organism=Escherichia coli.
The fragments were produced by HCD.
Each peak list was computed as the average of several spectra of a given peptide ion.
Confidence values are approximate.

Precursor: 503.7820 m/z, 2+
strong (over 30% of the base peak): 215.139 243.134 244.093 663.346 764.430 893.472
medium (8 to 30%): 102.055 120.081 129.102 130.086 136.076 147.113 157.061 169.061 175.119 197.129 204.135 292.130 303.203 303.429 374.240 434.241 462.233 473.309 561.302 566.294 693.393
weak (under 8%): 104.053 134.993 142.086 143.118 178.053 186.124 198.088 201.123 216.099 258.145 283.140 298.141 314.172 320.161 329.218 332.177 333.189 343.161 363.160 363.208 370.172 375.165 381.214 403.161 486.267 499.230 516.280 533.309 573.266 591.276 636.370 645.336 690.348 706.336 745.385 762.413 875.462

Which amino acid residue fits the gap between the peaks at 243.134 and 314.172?
Observed 71.038, residue mass 71.037, matched to alanine (A).

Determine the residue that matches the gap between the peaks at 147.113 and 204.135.
The spacing of 57.022 matches glycine (G), whose residue mass is 57.021.

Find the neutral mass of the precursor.
1005.549 Da, calculated as (m/z − 1.00728) × 2.

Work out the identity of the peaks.
147.113 y1 +K, 204.135 y2 +G, 303.203 y3 +V, 374.240 y4 +A, 473.309 y5 +V, 636.370 y6 +Y, 693.393 y7 +G, 764.430 y8 +A, 893.472 y9 +E, 243.134 b2 +IE, 314.172 b3 +A, 129.102 y1-H2O, 130.086 y1-NH3, 186.124 y2-H2O, 875.462 y9-H2O, 215.139 a2, 292.130 internal-AGY, 320.161 internal-GYV, 102.055 E immonium, 136.076 Y immonium

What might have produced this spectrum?
1) IEAGYVAVGK (99%)

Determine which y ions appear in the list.
y1, y2, y3, y4, y5, y6, y7, y8 and y9.

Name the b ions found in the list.
b2 and b3.

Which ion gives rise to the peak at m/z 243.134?
m/z 243.134 is assigned as b2, that is, the first 2 residues (IE), charge 1+.